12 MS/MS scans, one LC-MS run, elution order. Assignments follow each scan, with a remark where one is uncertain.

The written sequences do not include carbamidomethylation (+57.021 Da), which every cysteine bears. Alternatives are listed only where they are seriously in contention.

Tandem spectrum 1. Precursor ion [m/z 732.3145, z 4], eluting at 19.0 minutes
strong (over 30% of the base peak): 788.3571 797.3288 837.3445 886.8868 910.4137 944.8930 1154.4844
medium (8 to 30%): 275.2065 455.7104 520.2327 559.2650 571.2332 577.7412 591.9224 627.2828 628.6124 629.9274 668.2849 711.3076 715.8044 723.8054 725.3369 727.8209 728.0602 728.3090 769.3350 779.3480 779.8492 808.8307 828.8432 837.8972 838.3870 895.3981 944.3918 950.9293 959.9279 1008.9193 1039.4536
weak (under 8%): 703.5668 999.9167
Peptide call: TLYIGTGADM(+15.99)DVCLTNYGHCN(+0.98)YVSGK
Reliability: 25%
Other candidates: TLYIGTGADM(+15.99)DVCLTN(+0.98)YGHCNYVSGK (20%); anything else (55%)
The doubt is over which residue is modified.
Neutral mass: 2925.229 Da
Marked peaks for the leading candidate: 837.34 y14²⁺, 886.89 y15²⁺, 944.39 y16²⁺, 629.93 y16³⁺, 1039.45 b10, 1154.48 b11, 828.84 y14-NH3²⁺, 1008.92 y17-H2O²⁺, 727.82 precursor-H2O⁴⁺, 728.06 precursor-NH3⁴⁺, 728.31 precursor-NH3⁴⁺ isotope

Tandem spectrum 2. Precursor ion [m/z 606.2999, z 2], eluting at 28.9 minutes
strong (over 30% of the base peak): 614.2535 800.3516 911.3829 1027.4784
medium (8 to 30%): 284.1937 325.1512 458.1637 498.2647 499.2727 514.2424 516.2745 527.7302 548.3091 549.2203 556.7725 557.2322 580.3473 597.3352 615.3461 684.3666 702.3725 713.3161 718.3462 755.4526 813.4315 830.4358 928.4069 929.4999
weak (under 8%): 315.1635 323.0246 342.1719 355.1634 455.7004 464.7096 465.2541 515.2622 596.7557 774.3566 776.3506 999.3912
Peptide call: AIVQSVGVSS(+79.97)GK
Reliability: 55%
Other candidates: AIVQSVGVS(+79.97)SGK (45%)
The doubt is over which residue is modified.
Organism: Homo sapiens | Neutral mass: 1210.585 Da
Marked peaks for the leading candidate: 458.16 y4, 557.23 y5, 614.25 y6, 713.32 y7, 800.35 y8, 928.41 y9, 464.71 y9²⁺, 1027.48 y10, 514.24 y10²⁺, 284.19 b3, 516.27 y6-H3PO4, 615.35 y7-H3PO4, 702.37 y8-H3PO4, 830.44 y9-H3PO4, 911.38 y9-NH3, 455.70 y9-H2O²⁺, 929.50 y10-H3PO4, 465.25 y10-H3PO4²⁺, 580.35 b6-H2O, 315.16 internal VQS

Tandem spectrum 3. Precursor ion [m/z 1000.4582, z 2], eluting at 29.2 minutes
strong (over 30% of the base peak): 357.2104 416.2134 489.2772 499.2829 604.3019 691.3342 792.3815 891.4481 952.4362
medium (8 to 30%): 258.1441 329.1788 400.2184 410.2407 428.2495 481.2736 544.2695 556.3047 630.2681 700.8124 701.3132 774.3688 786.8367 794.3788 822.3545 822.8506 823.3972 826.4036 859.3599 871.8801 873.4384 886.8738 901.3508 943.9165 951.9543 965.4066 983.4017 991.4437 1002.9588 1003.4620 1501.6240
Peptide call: SAVVAAGGGS(+79.97)SGQVTSN(+0.98)GSIGR
Reliability: 90%
Molecular formula: C76H131N26O35P | Share of listed intensity explained: 70% | Organism: Homo sapiens | Neutral mass: 1998.902 Da | Stretches of unproven order: S1-V3, G8-Q13, G18-R22
Marked peaks: 489.28 y5, 604.30 y6, 691.33 y7, 792.38 y8, 891.45 y9, 1501.62 y16, 786.84 y17²⁺, 822.35 y18²⁺, 871.88 y19²⁺, 258.14 b3, 357.21 b4, 428.25 b5, 499.28 b6, 556.30 b7, 774.37 y8-H2O, 873.44 y9-H2O, 410.24 b5-H2O, 481.27 b6-H2O, 826.40 b11-H3PO4, 991.44 precursor-H2O²⁺, 329.18 internal QVT, 416.21 internal QVTS, 822.85 y18²⁺ isotope

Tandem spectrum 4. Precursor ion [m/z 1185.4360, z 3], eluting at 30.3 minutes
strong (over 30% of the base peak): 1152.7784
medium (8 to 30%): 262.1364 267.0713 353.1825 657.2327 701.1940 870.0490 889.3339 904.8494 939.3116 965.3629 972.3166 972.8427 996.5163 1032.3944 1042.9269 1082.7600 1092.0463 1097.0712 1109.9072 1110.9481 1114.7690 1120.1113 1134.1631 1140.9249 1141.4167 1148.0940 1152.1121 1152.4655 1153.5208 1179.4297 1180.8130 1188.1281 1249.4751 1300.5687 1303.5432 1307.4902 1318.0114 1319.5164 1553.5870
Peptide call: no peptide assigned
Neutral mass: 3553.286 Da

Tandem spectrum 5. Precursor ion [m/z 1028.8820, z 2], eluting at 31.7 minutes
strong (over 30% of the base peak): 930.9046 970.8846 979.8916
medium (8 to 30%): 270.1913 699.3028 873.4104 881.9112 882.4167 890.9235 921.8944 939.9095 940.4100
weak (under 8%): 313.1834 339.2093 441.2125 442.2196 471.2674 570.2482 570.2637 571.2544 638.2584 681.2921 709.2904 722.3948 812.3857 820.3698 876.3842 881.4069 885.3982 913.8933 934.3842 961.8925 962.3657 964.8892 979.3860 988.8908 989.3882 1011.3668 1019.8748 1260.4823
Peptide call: RLSNS(+79.97)S(+79.97)LCS(+79.97)IEEEHR
Reliability: 70%
Other candidates: RLS(+79.97)NSS(+79.97)LCS(+79.97)IEEEHR (25%); RLS(+79.97)NS(+79.97)SLCS(+79.97)IEEEHR (5%)
The doubt is over which residue is modified.
Organism: Homo sapiens | Neutral mass: 2055.749 Da
Marked peaks for the leading candidate: 441.21 y3, 570.26 y4, 699.30 y5, 812.39 y6, 979.39 y7, 270.19 b2, 471.27 b4, 638.26 b5, 681.29 y5-H2O, 881.41 y7-H3PO4, 962.37 y7-NH3, 339.21 b3-H2O, 820.37 b7-H3PO4, 1260.48 b10-H3PO4, 979.89 precursor-H3PO4²⁺, 1019.87 precursor-H2O²⁺

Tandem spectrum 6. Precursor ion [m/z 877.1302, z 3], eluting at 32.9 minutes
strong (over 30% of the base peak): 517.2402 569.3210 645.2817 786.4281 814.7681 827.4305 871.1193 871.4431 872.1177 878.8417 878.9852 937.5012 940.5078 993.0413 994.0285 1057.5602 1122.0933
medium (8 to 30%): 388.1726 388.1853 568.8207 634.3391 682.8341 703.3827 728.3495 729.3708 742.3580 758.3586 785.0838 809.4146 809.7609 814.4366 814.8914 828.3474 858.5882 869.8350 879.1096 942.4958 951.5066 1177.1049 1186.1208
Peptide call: STAQQELDGKPAS(-18.01)PTPVIVASHTANK
Reliability: 25%
Other candidates: STAQQELDGKPASPT(-18.01)PVIVASHTANK (10%); anything else (65%)
The doubt is over which residue is modified.
Neutral mass: 2628.369 Da
Marked peaks for the leading candidate: 827.43 y8, 940.51 y9, 568.82 y11²⁺, 786.43 y16²⁺, 878.99 y18²⁺, 993.04 y20²⁺, 1057.56 y21²⁺, 388.19 b4, 645.28 b6, 758.36 b7, 951.51 b19²⁺, 809.41 y8-H2O, 1177.10 y23-NH3²⁺, 942.50 b19-H2O²⁺, 871.12 precursor-H2O³⁺, 871.44 precursor-NH3³⁺

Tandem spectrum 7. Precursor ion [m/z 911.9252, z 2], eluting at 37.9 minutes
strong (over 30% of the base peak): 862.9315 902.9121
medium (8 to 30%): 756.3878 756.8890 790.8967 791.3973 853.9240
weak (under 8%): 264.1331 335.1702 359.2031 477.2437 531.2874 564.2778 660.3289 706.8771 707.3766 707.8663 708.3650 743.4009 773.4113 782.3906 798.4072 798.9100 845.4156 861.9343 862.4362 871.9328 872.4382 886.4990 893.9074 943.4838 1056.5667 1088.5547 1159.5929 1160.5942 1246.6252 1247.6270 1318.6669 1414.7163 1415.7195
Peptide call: ENS(+79.97)REALAEAALESPR
Reliability: 90%
Molecular formula: C71H120N23O31P | Share of listed intensity explained: 56% | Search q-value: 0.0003 | Organism: Homo sapiens | Neutral mass: 1821.836 Da | Stretches of unproven order: E1-S3, R4-A6, A10-E13, S14-R16
Marked peaks: 359.20 y3, 743.40 y7, 872.44 y8, 943.48 y9, 1056.57 y10, 706.88 y13²⁺, 798.41 y15-H3PO4²⁺, 862.93 precursor-H3PO4²⁺, 902.91 precursor-H2O²⁺, 707.38 y13²⁺ isotope, 798.91 y15-H3PO4²⁺ isotope

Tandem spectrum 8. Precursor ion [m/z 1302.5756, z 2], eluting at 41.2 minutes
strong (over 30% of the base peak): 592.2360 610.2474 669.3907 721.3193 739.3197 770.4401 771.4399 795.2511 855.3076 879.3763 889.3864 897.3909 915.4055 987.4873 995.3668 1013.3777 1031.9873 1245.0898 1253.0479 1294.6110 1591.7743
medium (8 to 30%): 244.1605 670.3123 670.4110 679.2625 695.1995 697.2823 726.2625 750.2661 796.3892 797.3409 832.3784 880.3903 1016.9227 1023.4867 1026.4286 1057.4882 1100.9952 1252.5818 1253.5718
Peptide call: S(+79.97)ISSSPSEGTPTVGSYGCTPQSLPK
Reliability: 40%
Other candidates: SISSS(+79.97)PSEGTPTVGSYGCTPQSLPK (30%); SISS(+79.97)SPSEGTPTVGSYGCTPQSLPK (10%); SIS(+79.97)SSPSEGTPTVGSYGCTPQSLPK (10%)
The doubt is over which residue is modified.
Organism: Homo sapiens | Neutral mass: 2603.137 Da
Marked peaks for the leading candidate: 669.39 y6, 770.44 y7, 987.49 y9, 1294.61 y12, 1591.77 y15, 796.39 y15²⁺, 1031.99 y20²⁺, 726.26 b7, 855.31 b8, 1013.38 b10, 915.41 b10-H3PO4, 995.37 b10-H2O

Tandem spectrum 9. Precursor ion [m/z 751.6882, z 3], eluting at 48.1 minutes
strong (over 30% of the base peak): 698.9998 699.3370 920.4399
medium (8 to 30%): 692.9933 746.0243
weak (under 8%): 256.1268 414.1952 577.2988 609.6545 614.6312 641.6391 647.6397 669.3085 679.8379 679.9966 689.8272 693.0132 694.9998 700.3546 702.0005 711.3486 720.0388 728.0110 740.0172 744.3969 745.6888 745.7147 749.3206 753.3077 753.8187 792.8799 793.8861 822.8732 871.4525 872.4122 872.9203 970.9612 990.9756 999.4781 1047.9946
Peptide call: ASPGTPGTPELRPTFS(+79.97)PAFSR
Reliability: 85%
Other candidates: anything else (15%)
Molecular formula: C97H150N27O33P | Share of listed intensity explained: 77% | Organism: Homo sapiens | Neutral mass: 2252.043 Da | Stretches of unproven order: P6-T8, P9-E10, L11-S16, P17-R21
Marked peaks: 577.30 y5, 679.84 y11²⁺, 792.88 y13²⁺, 920.44 y16²⁺, 970.96 y17²⁺, 999.48 y18²⁺, 1047.99 y19²⁺, 699.00 y19³⁺, 728.01 y20³⁺, 256.13 b3, 414.20 b5, 669.31 b8, 871.45 y16-H3PO4²⁺, 990.98 b20-H3PO4²⁺, 745.69 precursor-H2O³⁺, 746.02 precursor-NH3³⁺, 699.34 y19³⁺ isotope

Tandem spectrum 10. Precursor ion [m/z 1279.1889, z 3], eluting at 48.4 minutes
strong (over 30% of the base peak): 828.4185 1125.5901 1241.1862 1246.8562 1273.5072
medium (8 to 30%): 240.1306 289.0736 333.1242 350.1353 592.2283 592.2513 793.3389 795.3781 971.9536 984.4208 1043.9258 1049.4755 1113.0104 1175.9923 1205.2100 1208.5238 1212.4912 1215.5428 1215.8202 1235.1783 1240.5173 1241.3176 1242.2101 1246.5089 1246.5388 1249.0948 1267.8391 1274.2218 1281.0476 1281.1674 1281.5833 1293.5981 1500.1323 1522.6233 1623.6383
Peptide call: DSFIENSSSNCTSGSS(+79.97)KPNS(+79.97)PSIS(+79.97)PSILSNTEHK
Reliability: 10%
Other candidates: DSFIENSSS(+79.97)NCTSGSSKPNS(+79.97)PSIS(+79.97)PSILSNTEHK (10%); DSFIENSSSNCTS(+79.97)GSSKPNS(+79.97)PSIS(+79.97)PSILSNTEHK (10%); DSFIENSSSNCTSGS(+79.97)SKPNS(+79.97)PSIS(+79.97)PSILSNTEHK (10%); anything else (60%)
The doubt is over which residue is modified.
Neutral mass: 3834.545 Da
Marked peaks for the leading candidate: 828.42 y7, 1125.59 y10, 795.38 y14²⁺, 984.42 y17²⁺, 350.14 b3, 592.25 b5, 793.34 b7, 1246.54 precursor-H3PO4³⁺, 1273.51 precursor-NH3³⁺

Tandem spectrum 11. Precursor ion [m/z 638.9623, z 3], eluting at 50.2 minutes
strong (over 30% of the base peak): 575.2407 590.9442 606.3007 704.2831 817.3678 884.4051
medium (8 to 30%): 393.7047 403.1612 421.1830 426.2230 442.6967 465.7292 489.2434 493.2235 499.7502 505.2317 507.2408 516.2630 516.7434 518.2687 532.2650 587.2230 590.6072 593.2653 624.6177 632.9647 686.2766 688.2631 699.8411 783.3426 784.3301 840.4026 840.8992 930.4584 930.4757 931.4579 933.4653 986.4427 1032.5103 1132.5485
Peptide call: FSGKS(+79.97)PVTTLLECMHK
Reliability: 95%
Molecular formula: C80H132N21O27PS2 | Share of listed intensity explained: 66% | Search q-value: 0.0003 | Organism: Homo sapiens | Neutral mass: 1913.865 Da | Stretches of unproven order: F1-S2, G3-S5, P6-V7, C13-K16
Marked peaks: 575.24 y4, 704.28 y5, 817.37 y6, 930.46 y7, 465.73 y7²⁺, 516.26 y8²⁺, 1132.55 y9, 840.90 y14²⁺, 587.22 b5, 783.34 b7, 884.41 b8, 442.70 b8²⁺, 493.22 b9²⁺, 606.30 b11²⁺, 686.28 y5-H2O, 507.24 y8-H2O²⁺, 489.24 b5-H3PO4, 393.70 b8-H3PO4²⁺, 632.96 precursor-H2O³⁺, 403.16 internal LEC

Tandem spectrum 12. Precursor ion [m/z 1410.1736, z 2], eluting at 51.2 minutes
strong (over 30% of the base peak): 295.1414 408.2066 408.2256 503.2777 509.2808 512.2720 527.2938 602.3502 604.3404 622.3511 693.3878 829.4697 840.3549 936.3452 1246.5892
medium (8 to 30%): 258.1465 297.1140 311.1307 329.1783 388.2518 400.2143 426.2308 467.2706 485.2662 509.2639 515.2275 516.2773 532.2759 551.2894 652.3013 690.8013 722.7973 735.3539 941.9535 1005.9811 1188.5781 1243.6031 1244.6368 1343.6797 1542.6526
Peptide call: TINPTIAEGPSPTS(+79.97)EGASEANLVDLQK
Reliability: 35%
Other candidates: TINPTIAEGPS(+79.97)PTSEGASEANLVDLQK (30%); TINPTIAEGPSPT(+79.97)SEGASEANLVDLQK (10%); TINPT(+79.97)IAEGPSPTSEGASEANLVDLQK (5%); anything else (20%)
The doubt is over which residue is modified.
Organism: Homo sapiens | Neutral mass: 2818.333 Da
Marked peaks for the leading candidate: 388.25 y3, 503.28 y4, 602.35 y5, 829.47 y7, 1244.64 y12, 329.18 b3, 426.23 b4, 485.27 y4-H2O, 1005.98 y20-H3PO4²⁺, 509.26 b5-H2O, 622.35 b6-H2O, 693.39 b7-H2O

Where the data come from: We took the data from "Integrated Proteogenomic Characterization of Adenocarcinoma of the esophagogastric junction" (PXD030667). The sample is from Homo sapiens. Proteins were cut into peptides with trypsin. Data acquired on autoflex.